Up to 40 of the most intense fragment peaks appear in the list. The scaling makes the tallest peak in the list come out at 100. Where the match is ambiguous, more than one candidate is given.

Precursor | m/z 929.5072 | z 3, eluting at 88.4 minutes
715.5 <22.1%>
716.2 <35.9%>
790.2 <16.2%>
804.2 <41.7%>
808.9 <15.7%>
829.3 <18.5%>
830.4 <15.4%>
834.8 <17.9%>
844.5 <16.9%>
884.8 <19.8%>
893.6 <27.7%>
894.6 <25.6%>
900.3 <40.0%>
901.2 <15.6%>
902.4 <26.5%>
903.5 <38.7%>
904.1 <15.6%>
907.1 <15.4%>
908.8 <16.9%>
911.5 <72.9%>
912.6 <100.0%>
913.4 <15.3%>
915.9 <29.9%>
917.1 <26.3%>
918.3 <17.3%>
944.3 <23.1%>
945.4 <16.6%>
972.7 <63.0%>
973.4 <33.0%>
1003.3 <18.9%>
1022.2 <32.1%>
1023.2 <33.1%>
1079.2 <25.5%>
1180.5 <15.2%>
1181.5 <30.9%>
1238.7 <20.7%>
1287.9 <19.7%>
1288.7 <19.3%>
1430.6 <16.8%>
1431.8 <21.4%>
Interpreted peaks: 716.2 (y7), 829.3 (y8), 1430.6 (y13), 915.9 (y17++), 972.7 (y19++), 1022.2 (y20++), 1180.5 (y23++), 1287.9 (y25++), 900.3 (b9), 944.3 (y9 or y18++), 901.2 (b9 iso1)
Best hit: PDVDGFLVGGASLKPEFIDIINAATVK (strong, 85%)
Mods: none | Theoretical neutral mass: 2785.4902 Da | Error: +3.4 ppm | Matched intensity: 28% | Backbone bonds with an ion: 9 of 26 | Stretches of unproven order: P1-D2, V3-D4, G5-L7, A11-K14, P15-D19, I21-K27

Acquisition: The proteins underwent trypsin digestion. For these spectra the fragmentation method was CID. Fragment masses are of low resolution, good to about 0.5 m/z.